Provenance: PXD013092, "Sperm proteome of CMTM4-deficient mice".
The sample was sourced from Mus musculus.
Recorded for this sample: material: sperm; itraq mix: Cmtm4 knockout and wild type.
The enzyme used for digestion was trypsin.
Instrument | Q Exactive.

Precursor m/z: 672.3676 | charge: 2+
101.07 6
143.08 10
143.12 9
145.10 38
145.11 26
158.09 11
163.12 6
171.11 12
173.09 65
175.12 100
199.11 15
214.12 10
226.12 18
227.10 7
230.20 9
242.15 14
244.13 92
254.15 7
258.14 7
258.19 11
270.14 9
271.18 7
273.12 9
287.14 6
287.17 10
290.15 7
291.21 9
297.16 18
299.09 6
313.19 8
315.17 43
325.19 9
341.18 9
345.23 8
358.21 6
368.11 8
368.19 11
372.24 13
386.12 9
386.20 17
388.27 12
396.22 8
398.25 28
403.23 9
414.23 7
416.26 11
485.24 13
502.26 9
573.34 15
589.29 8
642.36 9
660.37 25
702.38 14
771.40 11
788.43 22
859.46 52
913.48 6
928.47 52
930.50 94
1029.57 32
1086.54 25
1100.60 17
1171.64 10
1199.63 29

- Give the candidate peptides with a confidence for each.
  (+144.10)-LGTPELSPTER
Certainty: 99%

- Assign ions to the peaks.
  145.11 -> tag ion; 158.09 -> y1-17; 175.12 -> y1; 230.20 -> a1; 258.19 -> b1; 287.14 -> y2-17; 388.27 -> a3; 398.25 -> b3-18; 416.26 -> b3; 485.24 -> y4-17; 502.26 -> y4; 589.29 -> y5; 642.36 -> b5; 702.38 -> y6; 928.47 -> y8; 1086.54 -> y10